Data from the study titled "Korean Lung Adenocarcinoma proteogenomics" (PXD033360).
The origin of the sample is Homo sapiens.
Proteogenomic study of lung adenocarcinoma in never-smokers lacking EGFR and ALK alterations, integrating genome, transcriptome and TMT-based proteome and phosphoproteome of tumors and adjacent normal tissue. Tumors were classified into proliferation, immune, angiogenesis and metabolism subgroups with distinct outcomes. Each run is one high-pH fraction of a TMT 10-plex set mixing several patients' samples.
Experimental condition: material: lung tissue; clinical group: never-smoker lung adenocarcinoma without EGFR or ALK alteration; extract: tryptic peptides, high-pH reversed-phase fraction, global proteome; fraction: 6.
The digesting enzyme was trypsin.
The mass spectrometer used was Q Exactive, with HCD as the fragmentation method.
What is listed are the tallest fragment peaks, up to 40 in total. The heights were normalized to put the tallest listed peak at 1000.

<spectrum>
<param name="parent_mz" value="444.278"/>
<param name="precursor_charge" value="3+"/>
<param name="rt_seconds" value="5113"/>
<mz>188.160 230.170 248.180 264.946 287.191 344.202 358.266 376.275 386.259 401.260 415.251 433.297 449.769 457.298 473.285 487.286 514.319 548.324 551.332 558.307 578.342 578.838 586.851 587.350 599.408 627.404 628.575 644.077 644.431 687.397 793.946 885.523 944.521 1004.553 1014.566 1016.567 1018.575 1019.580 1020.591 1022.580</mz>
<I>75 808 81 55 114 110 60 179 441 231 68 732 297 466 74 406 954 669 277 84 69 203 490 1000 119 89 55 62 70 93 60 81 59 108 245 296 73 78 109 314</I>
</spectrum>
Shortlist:
#1 [TMT6plex]-GVAGLRDGK[TMT6plex]	0.99
Elemental formula: C52[13C]8H105N15[15N]2O16
Calculated monoisotopic mass: 1329.8134 Da
Explained intensity: 53%
Bonds covered: 8 of 8
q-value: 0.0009
Species: Homo sapiens
Precursor neutral mass: 1329.812 Da
Residues the ladder does not order: none
Peak labels:
- whole tag, 230.170
- b1, 287.191
- y4-NH3++, 344.202
- a2, 358.266
- y1, 376.275
- b2, 386.259
- y2, 433.297
- b7++, 449.769
- b3, 457.298
- y7++, 473.285
- b4, 514.319
- y3, 548.324
- a5, 599.408
- b5, 627.404
- y4-NH3, 687.397